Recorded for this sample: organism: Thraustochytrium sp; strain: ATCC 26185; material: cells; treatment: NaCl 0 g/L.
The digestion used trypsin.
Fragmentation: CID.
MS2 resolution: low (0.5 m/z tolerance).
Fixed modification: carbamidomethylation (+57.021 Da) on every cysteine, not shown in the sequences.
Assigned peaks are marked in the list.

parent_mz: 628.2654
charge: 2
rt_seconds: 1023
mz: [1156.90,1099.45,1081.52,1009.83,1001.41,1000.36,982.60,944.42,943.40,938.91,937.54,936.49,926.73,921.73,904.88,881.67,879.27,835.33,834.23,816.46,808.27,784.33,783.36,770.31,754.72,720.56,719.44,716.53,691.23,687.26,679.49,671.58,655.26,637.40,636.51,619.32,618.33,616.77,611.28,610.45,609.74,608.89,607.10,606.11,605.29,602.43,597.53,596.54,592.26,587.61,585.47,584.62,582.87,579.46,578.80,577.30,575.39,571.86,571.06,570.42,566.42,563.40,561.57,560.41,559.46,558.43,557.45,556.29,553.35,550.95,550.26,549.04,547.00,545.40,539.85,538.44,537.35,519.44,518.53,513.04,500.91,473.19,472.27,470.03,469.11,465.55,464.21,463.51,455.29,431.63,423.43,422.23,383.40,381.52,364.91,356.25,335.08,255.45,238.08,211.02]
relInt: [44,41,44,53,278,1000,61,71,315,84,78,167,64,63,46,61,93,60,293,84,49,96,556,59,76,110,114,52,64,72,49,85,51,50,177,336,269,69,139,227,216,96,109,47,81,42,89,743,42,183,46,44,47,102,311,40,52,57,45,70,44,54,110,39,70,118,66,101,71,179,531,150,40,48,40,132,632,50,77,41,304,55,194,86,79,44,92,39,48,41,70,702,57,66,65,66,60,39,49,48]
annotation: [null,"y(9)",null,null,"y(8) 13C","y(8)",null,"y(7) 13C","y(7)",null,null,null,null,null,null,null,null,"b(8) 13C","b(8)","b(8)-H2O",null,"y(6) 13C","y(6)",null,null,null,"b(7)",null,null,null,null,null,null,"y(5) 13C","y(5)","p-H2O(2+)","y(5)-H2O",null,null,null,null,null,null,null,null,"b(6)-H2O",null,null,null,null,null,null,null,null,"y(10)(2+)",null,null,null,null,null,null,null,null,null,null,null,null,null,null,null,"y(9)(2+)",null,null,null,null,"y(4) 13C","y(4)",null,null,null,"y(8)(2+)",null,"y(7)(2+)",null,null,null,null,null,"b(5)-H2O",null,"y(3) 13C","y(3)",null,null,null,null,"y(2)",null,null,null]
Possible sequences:
1) VGVGCM[Oxidation]VDSCR (prob. 0.99)
Formula: C47H82N16O18S3
Explained intensity: 52%
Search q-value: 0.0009
Observed mass: 1254.516 Da
Residues the ladder does not order: C10-R11